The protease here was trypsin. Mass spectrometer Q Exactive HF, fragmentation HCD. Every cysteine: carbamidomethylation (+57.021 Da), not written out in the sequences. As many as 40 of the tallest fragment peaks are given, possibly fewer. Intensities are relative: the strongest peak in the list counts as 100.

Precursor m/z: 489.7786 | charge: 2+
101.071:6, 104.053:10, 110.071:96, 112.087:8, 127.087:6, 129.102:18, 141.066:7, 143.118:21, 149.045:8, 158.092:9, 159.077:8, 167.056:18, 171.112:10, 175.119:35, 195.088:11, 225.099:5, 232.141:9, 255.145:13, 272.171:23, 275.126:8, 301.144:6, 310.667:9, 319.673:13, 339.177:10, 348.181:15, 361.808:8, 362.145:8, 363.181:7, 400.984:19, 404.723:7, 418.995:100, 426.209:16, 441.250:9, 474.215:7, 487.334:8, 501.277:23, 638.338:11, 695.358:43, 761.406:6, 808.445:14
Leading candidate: GLIGHTQPR [99%]
Molecular formula: C42H71N15O12 | Calculated monoisotopic mass: 977.5407 Da | Bonds covered: 6 of 8 | Residues whose order the peaks leave open: G1-L2, T6-Q7
Assigned peaks: Imm-H at 110.07; y6 at 695.36; y1 at 175.12; y4 at 501.28; y2 at 272.17; a2 at 143.12; y6++ at 348.18; y7 at 808.45; y5++ at 319.67; y2-NH3 at 255.15; y5 at 638.34; int(GH) at 195.09; b2 at 171.11; y6-H2O++ at 339.18; y5-H2O++ at 310.67; y1-NH3 at 158.09; Imm-R-NH3 at 112.09; y7++ at 404.72; Imm-Q at 101.07